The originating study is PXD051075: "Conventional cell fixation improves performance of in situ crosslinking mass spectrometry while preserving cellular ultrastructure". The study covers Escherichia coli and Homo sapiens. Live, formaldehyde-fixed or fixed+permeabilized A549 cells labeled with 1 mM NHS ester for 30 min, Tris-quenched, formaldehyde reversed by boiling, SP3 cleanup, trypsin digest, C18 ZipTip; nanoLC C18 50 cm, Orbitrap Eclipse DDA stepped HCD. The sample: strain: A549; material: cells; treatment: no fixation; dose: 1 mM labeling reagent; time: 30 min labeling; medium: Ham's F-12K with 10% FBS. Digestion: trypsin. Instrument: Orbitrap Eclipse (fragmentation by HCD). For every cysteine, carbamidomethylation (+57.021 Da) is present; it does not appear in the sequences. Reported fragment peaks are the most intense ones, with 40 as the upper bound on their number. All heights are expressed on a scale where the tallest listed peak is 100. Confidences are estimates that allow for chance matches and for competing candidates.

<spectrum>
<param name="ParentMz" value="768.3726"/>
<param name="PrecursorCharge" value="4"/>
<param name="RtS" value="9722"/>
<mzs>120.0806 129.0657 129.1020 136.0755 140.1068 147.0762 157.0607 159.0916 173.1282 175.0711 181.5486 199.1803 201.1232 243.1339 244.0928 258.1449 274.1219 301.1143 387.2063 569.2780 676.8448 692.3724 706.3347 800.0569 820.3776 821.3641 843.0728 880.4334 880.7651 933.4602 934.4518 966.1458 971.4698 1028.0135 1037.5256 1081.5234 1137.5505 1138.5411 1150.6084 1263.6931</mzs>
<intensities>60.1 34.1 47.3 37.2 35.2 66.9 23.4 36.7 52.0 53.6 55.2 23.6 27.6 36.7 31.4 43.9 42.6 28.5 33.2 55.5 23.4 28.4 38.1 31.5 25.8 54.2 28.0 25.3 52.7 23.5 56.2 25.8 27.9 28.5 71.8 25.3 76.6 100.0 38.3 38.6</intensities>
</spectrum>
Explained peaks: 569.2780 (y4), 706.3347 (y5), 820.3776 (y6), 933.4602 (y7), 1137.5505 (y9), 880.4334 (y22+++), 966.1458 (y25+++), 175.0711 (b2), 129.1020 (y1-H2O), 157.0607 (b2-H2O), 244.0928 (b3-H2O), 301.1143 (b4-H2O), 147.0762 (a2), 258.1449 (SGL internal), 120.0806 (immonium F), 136.0755 (immonium Y), 159.0916 (immonium W), 880.7651 (y22+++ M+1)
Rank 1: SSSGLLEWESKSDALETLGFLNHYQMK
Confidence: fairly high
Other possibilities: none
Mods: none | Calculated monoisotopic mass: 3069.4754 Da | Error: -4.6 ppm | Share of listed intensity explained: 46% | Bond coverage: 7 of 26 | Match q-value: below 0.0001 | From protein: Heterogeneous nuclear ribonucleoprotein L (HNRNPL, P14866) | Species: Homo sapiens
Probably co-isolated: LCLISTFLEDGIR, charge 2, m/z 768.91; its peaks: 274.1219 (b2), 387.2063 (b3), 1037.5256 (y9), 1150.6084 (y10), 1263.6931 (y11)